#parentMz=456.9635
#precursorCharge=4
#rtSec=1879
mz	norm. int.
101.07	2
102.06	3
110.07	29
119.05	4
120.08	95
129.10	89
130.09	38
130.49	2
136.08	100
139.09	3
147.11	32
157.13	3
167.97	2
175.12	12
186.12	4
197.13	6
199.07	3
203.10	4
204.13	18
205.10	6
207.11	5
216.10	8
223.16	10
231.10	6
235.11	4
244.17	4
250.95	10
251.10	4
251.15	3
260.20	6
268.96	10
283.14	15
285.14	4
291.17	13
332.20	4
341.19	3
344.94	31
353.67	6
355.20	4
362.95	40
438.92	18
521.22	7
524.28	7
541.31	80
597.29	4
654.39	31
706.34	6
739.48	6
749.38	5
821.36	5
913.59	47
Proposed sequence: TTKESFYFDGKDDSGK
Conf.: 90%
Mods: none | Theoretical neutral mass: 1823.8214 Da | Error: +1.9 ppm | Cleavages seen: 7 of 15 | Measured neutral mass: 1823.825 Da | Residues the ladder does not order: K3-F8, G10-K11
Assignments: [(136.08, "immonium Y"), (120.08, "immonium F"), (129.10, "y_1-H2O"), (130.09, "y_1-NH3"), (147.11, "y_1"), (204.13, "y_2"), (291.17, "y_3"), (521.22, "y_5"), (353.67, "y_7²⁺"), (706.34, "y_7"), (821.36, "y_8"), (186.12, "y_2-H2O"), (203.10, "b_2"), (102.06, "immonium E")]

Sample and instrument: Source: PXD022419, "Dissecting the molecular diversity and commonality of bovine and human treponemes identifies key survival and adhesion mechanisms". Conditions of this sample: material: cell pellet. Digestion enzyme: trypsin. The instrument in this experiment was Q Exactive.